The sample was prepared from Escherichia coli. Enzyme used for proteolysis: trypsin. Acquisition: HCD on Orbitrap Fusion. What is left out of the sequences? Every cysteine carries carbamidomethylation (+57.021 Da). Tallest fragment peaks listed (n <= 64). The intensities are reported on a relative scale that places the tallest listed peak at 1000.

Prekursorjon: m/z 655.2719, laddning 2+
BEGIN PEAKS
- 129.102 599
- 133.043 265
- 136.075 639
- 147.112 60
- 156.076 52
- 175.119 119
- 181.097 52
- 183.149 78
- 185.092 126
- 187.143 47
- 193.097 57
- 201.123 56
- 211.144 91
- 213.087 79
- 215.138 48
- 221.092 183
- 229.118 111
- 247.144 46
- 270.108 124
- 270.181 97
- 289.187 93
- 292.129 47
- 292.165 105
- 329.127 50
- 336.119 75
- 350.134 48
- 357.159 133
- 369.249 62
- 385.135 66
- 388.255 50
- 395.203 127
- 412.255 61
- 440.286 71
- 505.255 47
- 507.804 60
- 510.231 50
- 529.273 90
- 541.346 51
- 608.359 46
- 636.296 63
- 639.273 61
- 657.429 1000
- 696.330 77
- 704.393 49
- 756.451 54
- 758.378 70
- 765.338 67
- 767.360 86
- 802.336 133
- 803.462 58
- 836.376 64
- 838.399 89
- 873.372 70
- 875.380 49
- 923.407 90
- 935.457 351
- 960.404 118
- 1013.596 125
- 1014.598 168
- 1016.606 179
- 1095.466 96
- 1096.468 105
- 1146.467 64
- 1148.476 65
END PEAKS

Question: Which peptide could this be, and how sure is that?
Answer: YGESAYEDGYR
Confidence in the match: very strong, 99%

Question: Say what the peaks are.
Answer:
136.075 immonium Y
221.092 b2
802.336 y6
395.203 y3
175.119 y1
960.404 y8
336.119 internal DGY
873.372 y7
1146.467 y10
639.273 y5
193.097 a2
510.231 y4
350.134 b3